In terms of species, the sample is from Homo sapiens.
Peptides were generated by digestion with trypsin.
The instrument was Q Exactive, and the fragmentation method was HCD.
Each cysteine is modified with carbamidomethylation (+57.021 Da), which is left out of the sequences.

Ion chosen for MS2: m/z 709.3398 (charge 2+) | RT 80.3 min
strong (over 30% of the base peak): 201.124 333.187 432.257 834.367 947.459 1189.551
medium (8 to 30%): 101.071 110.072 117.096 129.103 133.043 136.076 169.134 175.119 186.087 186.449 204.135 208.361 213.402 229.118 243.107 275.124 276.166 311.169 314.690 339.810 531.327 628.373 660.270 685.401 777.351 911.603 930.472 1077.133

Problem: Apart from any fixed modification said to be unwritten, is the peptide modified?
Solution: Negative.

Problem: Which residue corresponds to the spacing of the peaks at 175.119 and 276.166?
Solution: Gap 101.047: threonine (T), residue mass 101.048.

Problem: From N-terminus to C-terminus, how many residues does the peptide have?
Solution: Residue count: 13.

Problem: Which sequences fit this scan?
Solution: VEGGQLGGEEWTR
Probability: 99%
Could also be: n/a

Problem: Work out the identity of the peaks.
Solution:
Imm-Q 101.071
y1 175.119
internal-GQ 186.087
a2 201.124
b2 229.118
internal-GGQ 243.107
y2 276.166
y6 777.351
y7 834.367
y8 947.459
y11 1189.551

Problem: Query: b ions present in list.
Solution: b2.